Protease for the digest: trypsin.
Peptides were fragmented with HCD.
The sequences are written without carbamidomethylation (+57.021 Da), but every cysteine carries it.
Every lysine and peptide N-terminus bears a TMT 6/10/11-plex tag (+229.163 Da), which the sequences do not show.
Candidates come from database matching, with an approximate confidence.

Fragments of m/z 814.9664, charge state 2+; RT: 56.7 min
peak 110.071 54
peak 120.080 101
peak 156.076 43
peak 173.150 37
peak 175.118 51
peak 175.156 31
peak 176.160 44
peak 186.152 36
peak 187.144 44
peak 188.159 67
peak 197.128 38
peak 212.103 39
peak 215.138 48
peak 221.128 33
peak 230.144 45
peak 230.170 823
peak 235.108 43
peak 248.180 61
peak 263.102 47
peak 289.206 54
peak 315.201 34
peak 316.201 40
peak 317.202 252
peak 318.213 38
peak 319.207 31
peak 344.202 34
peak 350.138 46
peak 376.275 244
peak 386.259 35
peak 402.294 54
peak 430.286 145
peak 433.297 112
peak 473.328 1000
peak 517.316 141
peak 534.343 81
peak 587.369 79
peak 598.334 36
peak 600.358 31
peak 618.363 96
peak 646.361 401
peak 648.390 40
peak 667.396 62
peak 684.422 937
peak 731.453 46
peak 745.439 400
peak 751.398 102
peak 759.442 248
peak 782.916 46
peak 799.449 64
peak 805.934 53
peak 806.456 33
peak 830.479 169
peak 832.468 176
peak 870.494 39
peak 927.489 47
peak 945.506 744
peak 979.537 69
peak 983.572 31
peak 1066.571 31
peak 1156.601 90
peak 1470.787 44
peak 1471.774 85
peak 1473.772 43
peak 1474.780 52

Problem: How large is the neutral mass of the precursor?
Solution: Applying (m/z − 1.00728) × 2 yields 1627.918 Da.

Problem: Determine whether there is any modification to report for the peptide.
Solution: No.

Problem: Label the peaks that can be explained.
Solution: 376.275 y1, 473.328 y2, 587.369 y3, 684.422 y4, 799.449 y5, 870.494 y6, 983.572 y7, 317.202 b1, 430.286 b2, 517.316 b3, 646.361 b4, 759.442 b5, 830.479 b6, 945.506 b7, 1156.601 b9, 667.396 y4-NH3, 927.489 b7-H2O, 289.206 a1, 402.294 a2, 618.363 a4, 731.453 a5, 806.456 p-NH3^2+, 212.103 int PN, 230.170 intact tag

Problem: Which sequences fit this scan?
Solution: {"SLSELADPNPK": "confident, 99%"}

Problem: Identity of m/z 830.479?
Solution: The ion b6 accounts for m/z 830.479: the first 6 residues (SLSELA), charge 1+.

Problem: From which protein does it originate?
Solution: PH and SEC7 domain-containing protein 1 (PSD, A5PKW4, Homo sapiens), residues 720 to 730 (shared; other genes: 1).